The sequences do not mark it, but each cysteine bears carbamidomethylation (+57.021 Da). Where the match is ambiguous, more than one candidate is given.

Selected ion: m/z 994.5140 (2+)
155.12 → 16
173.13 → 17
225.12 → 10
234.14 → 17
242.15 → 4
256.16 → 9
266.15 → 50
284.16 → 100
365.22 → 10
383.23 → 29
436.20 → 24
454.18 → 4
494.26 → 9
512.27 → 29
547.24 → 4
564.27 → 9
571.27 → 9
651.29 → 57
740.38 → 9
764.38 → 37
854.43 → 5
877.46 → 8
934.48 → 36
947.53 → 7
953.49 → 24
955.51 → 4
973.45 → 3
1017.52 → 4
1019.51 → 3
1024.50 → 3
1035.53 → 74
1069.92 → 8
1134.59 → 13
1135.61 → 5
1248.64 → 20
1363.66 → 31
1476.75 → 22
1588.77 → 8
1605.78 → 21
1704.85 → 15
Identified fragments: 234.14 y2 +SK; 436.20 y4 +SD; 564.27 y5 +Q; 651.29 y6 +S; 764.38 y7 +L; 877.46 y8 +L; 934.48 y9 +G; 1035.53 y10 +T; 1134.59 y11 +V; 1248.64 y12 +N; 1363.66 y13 +D; 1476.75 y14 +L; 1605.78 y15 +E; 1704.85 y16 +V; 284.16 b2 +(ac)-LQ; 383.23 b3 +V; 512.27 b4 +E; 740.38 b6 +LD; 854.43 b7 +N; 953.49 b8 +V; 547.24 y5-NH3; 1017.52 y10-H2O; 1588.77 y15-NH3; 266.15 b2-H2O; 365.22 b3-H2O; 494.26 b4-H2O; 256.16 a2
Likeliest peptide: (ac)-LQVELDNVTGLLSQSDSK [0.99]
Modifications: acetylation on the N-terminus; Monoisotopic mass: 1987.0110 Da; Mass error: +1.2 ppm; Explained intensity: 88%; Neutral mass: 1987.013 Da

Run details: Sample species: Homo sapiens. Recorded for this sample: material: monocyte culture supernatant (secretome); method: SDS-PAGE in-gel digest, nanoLC-MS/MS Q Exactive HCD, label-free. Proteolysis was carried out with trypsin. Dissociation method: HCD.